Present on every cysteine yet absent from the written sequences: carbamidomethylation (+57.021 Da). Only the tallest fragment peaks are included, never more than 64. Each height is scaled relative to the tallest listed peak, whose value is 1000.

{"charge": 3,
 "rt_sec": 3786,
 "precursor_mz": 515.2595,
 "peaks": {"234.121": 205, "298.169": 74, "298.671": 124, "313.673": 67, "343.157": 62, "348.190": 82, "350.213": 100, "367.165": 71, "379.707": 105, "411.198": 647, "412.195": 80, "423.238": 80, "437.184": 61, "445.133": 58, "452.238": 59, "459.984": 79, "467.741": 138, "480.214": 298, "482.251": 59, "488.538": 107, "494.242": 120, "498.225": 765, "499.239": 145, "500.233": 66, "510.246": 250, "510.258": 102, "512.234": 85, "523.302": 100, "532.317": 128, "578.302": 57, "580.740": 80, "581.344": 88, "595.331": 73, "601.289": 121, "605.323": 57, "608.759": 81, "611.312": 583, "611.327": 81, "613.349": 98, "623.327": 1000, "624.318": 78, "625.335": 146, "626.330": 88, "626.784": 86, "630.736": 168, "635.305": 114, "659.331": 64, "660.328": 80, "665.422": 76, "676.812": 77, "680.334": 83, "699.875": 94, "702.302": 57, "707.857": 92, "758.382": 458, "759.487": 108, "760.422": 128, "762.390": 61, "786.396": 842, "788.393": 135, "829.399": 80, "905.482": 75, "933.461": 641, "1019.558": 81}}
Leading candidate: IHVCLYFISPTGH (prob. 99%)
Mods: only the fixed ones | Calculated mass: 1542.7653 Da | Precursor error: -5.6 ppm | Explained intensity: 56% | Backbone bonds with an ion: 7 of 12
Peak identities:
ion	m/z
b5	623.327
b6	786.396
y5	498.225
y4	411.198
b7	933.461
y6	611.312
y7	758.382
y5-H2O	480.214
b4	510.246
b3	350.213
int(FIS)	348.190
int(SPTG)	343.157
int(CLY)	437.184
a4	482.251
b5-H2O	605.323

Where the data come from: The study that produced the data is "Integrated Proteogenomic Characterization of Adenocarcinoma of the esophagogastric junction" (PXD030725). The sample was obtained from Homo sapiens. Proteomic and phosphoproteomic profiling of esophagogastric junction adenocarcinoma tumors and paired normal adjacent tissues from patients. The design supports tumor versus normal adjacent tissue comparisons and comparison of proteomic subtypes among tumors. Conditions of this sample: material: esophagogastric junction tissue. The digestion used trypsin. The data come from autoflex.